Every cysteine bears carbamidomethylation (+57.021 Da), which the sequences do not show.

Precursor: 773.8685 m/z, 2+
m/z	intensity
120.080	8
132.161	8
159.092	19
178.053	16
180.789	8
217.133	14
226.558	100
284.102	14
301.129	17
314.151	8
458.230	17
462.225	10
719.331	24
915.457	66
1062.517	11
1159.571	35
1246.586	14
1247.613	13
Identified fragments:
462.225 → y_4+
719.331 → y_7+ +AAD
915.457 → y_9+ +PV
458.230 → y_9++
1062.517 → y_10+ +F
1159.571 → y_11+ +P
1246.586 → y_12+ +S
301.129 → b_2+ +WN
284.102 → b_2-NH3+
120.080 → F immonium
159.092 → W immonium
Call: WNSPFPVAADESAR (confidence 90%)
Chemical formula: C69H99N19O22 | Theoretical neutral mass: 1545.7212 Da | Error: +0.8 ppm | Matched intensity: 58% | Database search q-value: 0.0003 | Stretches of unproven order: W1-N2, P6-V7, A8-D10, E11-R14

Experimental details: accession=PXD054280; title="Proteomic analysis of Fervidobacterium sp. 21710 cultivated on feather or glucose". Sample details: organism: Fervidobacterium sp; strain: DSM 21710; genome: CP126500. The protease here was trypsin. The mass spectrometer was Orbitrap Exploris 480.